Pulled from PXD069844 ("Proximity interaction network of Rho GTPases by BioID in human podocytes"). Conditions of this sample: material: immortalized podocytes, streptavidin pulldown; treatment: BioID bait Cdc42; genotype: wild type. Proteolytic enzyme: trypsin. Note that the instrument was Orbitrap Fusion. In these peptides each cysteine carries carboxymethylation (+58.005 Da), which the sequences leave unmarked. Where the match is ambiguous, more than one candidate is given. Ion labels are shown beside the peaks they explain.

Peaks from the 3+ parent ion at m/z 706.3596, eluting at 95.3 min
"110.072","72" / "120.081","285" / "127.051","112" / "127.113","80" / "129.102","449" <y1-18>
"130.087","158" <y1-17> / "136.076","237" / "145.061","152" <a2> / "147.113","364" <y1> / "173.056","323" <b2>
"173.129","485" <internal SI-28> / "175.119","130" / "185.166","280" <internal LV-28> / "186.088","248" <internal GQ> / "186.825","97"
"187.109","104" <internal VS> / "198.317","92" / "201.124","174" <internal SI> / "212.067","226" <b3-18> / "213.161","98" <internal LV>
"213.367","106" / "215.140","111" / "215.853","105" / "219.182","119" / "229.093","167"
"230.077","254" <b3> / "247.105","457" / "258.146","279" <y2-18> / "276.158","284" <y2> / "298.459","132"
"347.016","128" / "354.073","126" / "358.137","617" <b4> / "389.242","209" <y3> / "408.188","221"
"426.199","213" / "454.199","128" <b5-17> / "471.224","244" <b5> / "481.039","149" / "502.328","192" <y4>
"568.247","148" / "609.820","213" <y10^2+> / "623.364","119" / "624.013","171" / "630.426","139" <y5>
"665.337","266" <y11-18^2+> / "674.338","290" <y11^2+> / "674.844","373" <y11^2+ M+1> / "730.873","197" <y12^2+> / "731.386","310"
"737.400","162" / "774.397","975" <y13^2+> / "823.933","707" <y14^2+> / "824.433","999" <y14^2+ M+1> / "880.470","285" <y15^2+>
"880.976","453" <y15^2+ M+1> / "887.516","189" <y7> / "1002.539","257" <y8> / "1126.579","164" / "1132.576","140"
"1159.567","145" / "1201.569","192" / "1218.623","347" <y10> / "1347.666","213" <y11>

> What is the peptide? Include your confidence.
DGGQLVSIESEDEQKLIEK (almost certain, 99%)

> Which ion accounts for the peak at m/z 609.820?
At m/z 609.820 the ion is y10^2+, which denotes the last 10 residues (SEDEQKLIEK), charge 2+.